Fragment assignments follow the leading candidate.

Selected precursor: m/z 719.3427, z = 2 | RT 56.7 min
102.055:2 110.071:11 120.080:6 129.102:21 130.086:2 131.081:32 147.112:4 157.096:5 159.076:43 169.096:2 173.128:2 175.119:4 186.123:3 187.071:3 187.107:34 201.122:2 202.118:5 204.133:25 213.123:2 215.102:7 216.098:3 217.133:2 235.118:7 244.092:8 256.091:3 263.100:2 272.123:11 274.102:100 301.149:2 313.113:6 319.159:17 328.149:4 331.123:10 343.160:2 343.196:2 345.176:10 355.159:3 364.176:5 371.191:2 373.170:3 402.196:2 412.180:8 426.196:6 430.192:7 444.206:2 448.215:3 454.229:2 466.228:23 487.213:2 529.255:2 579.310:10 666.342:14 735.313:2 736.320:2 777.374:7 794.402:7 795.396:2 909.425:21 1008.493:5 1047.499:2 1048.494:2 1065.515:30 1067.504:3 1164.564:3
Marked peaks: 147.112 (y1+), 204.133 (y2+), 319.159 (y3+), 466.228 (y4+), 579.310 (y5+), 666.342 (y6+), 794.402 (y7+), 909.425 (y8+), 1008.493 (y9+), 1065.515 (y10+), 159.076 (b2+), 274.102 (b3+), 373.170 (b4+), 430.192 (b5+), 529.255 (b6+), 129.102 (y1-H2O+), 130.086 (y1-NH3+), 186.123 (y2-H2O+), 187.107 (y2-NH3+), 301.149 (y3-H2O+), 448.215 (y4-H2O+), 777.374 (y7-NH3+), 1047.499 (y10-H2O+), 1048.494 (y10-NH3+), 256.091 (b3-H2O+), 355.159 (b4-H2O+), 412.180 (b5-H2O+), 131.081 (a2+), 345.176 (a4+), 402.196 (a5+), 157.096 (internal-VG), 173.128 (internal-SL-CO), 187.071 (internal-AD), 201.122 (internal-SL), 215.102 (internal-DV), 216.098 (internal-QS), 244.092 (internal-DQ), 263.100 (internal-FD), 272.123 (internal-DVG), 313.113 (internal-DQS-H2O), 331.123 (internal-DQS), 343.160 (internal-VDQ), 371.191 (internal-DVGV), 444.206 (internal-DQSL), 120.080 (Imm-F)
Matches:
* SADVGVDQSLFDGK: confident, 99%
Molecular formula: C61H96N16O24 | Calculated mass: 1436.6783 Da | Observed mass: 1436.671 Da

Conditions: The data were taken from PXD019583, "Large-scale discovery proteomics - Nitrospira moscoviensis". Sample source (organism): Nitrospira moscoviensis. The sample: run type: fraction series; strain: M-1; genome: NZ_CP011801.1; material: cells; medium: NOB mineral salts medium with nitrite; setting: membrane bioreactor, steady state; extract: soluble protein fraction, high pH reversed-phase fractionated; fraction: high pH fraction 8. The digestion used trypsin. The instrument used was Q Exactive.